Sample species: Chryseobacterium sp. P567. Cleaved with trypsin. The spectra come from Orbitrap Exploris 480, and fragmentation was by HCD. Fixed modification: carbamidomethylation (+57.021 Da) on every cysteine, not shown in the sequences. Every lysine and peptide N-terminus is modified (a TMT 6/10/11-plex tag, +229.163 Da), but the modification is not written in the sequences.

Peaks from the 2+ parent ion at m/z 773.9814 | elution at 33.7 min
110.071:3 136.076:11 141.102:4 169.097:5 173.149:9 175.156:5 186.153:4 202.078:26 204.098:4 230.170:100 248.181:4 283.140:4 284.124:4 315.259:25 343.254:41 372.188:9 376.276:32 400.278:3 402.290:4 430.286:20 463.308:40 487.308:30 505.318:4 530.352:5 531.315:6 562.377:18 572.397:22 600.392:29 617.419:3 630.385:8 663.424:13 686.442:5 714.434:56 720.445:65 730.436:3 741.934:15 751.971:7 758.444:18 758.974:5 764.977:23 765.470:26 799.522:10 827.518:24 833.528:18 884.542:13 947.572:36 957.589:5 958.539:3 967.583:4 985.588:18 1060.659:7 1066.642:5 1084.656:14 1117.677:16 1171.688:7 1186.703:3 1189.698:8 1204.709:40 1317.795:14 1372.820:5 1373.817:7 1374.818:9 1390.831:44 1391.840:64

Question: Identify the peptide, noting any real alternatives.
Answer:
1. LSGINIGTVSK, probability 0.99

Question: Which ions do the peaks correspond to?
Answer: y1 at 376.276, y2 at 463.308, y3 at 562.377, y4 at 663.424, y5 at 720.445, y6 at 833.528, y7 at 947.572, y8 at 1060.659, y9 at 1117.677, y10 at 1204.709, b1 at 343.254, b2 at 430.286, b3 at 487.308, b4 at 600.392, b5 at 714.434, b6 at 827.518, b7 at 884.542, b8 at 985.588, b9 at 1084.656, b10 at 1171.688, y10-H2O at 1186.703, b8-H2O at 967.583, b9-H2O at 1066.642, a1 at 315.259, a2 at 402.290, a4 at 572.397, a5 at 686.442, a6 at 799.522, a8 at 957.589, parent-H2O++ at 764.977, parent-NH3++ at 765.470, int SGIN at 372.188, cleaved tag at 230.170

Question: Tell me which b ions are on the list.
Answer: b1, b2, b3, b4, b5, b6, b7, b8, b9 and b10.